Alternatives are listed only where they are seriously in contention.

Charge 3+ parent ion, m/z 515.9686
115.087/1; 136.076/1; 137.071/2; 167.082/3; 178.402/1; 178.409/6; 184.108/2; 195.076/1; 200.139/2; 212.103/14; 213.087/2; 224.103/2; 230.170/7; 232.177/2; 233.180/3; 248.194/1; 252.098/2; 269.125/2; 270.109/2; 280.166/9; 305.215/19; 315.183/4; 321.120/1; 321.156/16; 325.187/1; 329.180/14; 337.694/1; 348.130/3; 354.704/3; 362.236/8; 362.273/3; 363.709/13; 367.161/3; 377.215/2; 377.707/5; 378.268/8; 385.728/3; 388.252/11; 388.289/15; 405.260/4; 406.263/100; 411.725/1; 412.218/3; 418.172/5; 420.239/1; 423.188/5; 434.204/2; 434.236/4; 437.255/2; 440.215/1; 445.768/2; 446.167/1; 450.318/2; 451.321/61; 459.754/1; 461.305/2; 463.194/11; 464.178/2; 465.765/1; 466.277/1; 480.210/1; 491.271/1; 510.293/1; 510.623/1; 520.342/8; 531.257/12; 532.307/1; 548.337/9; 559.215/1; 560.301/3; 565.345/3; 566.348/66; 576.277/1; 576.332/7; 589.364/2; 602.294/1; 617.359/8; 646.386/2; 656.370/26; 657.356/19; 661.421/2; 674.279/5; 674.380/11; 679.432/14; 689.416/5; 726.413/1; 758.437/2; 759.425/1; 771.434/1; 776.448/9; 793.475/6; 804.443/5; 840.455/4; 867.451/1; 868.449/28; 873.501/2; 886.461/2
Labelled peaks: nothing assigned
Top hit: no reliable match
Neutral mass: 1544.884 Da

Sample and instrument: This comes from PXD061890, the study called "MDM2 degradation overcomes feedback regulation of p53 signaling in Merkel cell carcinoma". This one is from Homo sapiens. The digesting enzyme was trypsin. Instrument: Orbitrap Fusion Lumos; fragmentation: HCD.